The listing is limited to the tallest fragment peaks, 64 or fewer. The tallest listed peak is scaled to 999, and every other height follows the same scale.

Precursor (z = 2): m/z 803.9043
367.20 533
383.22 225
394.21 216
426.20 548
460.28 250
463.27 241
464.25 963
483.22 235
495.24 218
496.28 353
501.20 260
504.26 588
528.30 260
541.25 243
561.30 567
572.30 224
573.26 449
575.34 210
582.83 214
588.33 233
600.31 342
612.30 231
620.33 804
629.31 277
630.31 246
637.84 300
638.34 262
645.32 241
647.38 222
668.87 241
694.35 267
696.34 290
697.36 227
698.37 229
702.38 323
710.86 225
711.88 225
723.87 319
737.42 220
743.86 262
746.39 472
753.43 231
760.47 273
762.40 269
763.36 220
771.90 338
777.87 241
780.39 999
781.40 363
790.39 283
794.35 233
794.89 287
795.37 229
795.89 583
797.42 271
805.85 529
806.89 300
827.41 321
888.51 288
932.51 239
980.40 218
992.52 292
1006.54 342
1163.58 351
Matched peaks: -
Candidate: unidentified
Neutral mass: 1605.794 Da

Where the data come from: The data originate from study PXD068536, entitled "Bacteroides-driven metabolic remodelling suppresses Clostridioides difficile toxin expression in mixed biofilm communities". Sample: Phocaeicola dorei CL02T00C15. Sample conditions: strain: CL02T00C15; medium: SAB+ broth. The digest was prepared with trypsin. The instrument used was timsTOF Pro.